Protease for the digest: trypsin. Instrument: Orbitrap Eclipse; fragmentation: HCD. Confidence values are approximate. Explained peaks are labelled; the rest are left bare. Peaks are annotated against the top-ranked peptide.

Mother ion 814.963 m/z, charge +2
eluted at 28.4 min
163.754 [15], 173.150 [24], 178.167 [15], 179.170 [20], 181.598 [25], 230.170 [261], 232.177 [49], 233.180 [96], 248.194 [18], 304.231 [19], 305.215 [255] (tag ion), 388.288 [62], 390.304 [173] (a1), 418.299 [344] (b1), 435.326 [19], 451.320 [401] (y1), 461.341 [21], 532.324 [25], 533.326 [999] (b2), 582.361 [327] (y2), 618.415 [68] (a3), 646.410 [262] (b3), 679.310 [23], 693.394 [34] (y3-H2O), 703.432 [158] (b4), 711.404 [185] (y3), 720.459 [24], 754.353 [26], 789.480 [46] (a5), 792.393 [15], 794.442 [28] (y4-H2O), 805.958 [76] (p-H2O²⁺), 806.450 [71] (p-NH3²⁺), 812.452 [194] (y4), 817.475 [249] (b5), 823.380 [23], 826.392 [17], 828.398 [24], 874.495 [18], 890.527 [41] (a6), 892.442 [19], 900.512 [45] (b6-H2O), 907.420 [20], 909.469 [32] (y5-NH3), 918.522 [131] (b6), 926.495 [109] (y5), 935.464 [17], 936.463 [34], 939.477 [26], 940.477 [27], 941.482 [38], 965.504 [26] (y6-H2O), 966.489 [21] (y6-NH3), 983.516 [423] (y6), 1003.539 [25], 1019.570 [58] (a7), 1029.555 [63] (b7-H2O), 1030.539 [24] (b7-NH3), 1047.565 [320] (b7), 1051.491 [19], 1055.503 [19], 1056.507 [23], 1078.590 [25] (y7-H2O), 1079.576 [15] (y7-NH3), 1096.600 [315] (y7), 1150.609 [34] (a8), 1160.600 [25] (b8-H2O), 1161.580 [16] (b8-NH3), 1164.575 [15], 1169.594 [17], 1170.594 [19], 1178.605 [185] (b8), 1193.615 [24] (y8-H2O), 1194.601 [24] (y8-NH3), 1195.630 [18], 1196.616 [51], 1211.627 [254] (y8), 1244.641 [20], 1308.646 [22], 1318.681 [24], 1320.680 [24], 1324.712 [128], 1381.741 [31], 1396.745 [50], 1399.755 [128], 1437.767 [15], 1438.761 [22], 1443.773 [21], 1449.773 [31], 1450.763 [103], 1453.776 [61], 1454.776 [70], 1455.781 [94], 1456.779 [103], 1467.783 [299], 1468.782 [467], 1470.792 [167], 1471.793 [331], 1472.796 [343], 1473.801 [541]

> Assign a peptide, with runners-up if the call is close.
[+304.2071]-LDIGNTEMK[+304.2071] (99%)

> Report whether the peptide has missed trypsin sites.
No missed sites.

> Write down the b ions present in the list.
b1, b2, b3, b4, b5, b6, b7 and b8.